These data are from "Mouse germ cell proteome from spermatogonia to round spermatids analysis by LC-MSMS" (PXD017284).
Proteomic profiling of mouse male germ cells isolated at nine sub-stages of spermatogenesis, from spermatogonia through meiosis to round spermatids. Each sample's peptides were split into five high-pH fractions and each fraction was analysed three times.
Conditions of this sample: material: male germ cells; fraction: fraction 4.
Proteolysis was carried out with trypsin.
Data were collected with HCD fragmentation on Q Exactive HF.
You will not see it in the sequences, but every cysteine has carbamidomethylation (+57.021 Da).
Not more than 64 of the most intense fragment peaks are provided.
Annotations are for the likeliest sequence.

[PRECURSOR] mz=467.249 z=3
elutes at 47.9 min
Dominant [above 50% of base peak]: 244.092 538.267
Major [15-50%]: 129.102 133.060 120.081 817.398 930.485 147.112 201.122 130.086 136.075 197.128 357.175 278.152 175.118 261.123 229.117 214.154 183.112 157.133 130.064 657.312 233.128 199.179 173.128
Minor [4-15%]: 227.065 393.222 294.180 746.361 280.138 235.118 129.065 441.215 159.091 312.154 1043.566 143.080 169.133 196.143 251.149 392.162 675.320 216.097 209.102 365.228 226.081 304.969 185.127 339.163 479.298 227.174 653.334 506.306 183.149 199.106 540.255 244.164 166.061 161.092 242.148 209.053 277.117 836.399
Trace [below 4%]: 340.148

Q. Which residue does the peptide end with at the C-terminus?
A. Residue: lysine (K).

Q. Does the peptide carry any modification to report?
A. No modifications to list.

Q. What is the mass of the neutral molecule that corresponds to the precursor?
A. 1398.725 Da, which is the difference m/z − 1.00728 multiplied by 3.

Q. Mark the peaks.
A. {"147.112": "y1+", "278.152": "y2+", "441.215": "y3+", "538.267": "y4+", "675.320": "y5+", "746.361": "y6+", "817.398": "y7+", "930.485": "y8+", "1043.566": "y9+", "229.117": "b2+", "357.175": "b3+", "129.102": "y1-H2O+", "130.086": "y1-NH3+", "261.123": "y2-NH3+", "339.163": "b3-H2O+", "340.148": "b3-NH3+", "201.122": "a2+", "280.138": "int(AAH)", "392.162": "int(PYM)", "393.222": "int(LAAH)", "136.075": "Imm-Y"}

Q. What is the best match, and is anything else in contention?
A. IDQILAAHPYMK (prob. 99%)

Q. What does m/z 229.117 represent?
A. Assignment for m/z 229.117: b2+, i.e. the first 2 residues (ID), charge 1+.

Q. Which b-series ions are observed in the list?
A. b2 and b3.

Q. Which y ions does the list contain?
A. y1, y2, y3, y4, y5, y6, y7, y8 and y9.

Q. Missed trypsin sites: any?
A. Count: 0.